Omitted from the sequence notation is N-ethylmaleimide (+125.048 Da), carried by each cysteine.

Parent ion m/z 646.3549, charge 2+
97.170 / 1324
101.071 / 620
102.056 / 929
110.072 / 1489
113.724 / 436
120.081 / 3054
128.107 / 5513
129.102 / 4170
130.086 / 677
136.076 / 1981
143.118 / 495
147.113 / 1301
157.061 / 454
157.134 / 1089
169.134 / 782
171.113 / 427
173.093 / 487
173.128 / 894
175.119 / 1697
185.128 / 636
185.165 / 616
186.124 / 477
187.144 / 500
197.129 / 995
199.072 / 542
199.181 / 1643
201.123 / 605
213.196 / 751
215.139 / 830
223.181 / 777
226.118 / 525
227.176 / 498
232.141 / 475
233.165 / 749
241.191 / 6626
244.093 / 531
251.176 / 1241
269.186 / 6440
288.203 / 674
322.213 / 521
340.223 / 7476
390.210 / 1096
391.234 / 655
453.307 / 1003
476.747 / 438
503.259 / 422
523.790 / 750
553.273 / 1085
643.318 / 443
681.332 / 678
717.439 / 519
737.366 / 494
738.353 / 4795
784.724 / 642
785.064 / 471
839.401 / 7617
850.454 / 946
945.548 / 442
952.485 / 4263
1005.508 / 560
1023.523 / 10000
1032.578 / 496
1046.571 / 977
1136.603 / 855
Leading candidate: [Acetyl]-ILALTGQYGTGR (confidence 70%)
Explained peaks:
- y1, 175.12
- y2, 232.14
- y4, 390.21
- y5, 553.27
- y6, 681.33
- y7, 738.35
- y8, 839.40
- y9, 952.49
- y9^2, 476.75
- y10, 1023.52
- y11, 1136.60
- b2, 269.19
- b3, 340.22
- b4, 453.31
- y10-18, 1005.51
- y10-18^2, 503.26
- b2-18, 251.18
- b3-18, 322.21
- a1, 128.11
- a2, 241.19
- int(LA-28), 157.13
- int(LA), 185.13
- int(LT-28), 187.14
- int(LT-18), 197.13
- int(LT), 215.14
- Q immonium, 101.07
- Y immonium, 136.08

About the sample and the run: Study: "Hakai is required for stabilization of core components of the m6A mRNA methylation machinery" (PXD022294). The sample originates from Drosophila melanogaster. Recorded for this sample: strain: S2R+; material: cells; genotype: control knockdown (lacZ dsRNA). The digestion used trypsin. The fragmentation method was HCD, and the measurements were made on Q Exactive Plus.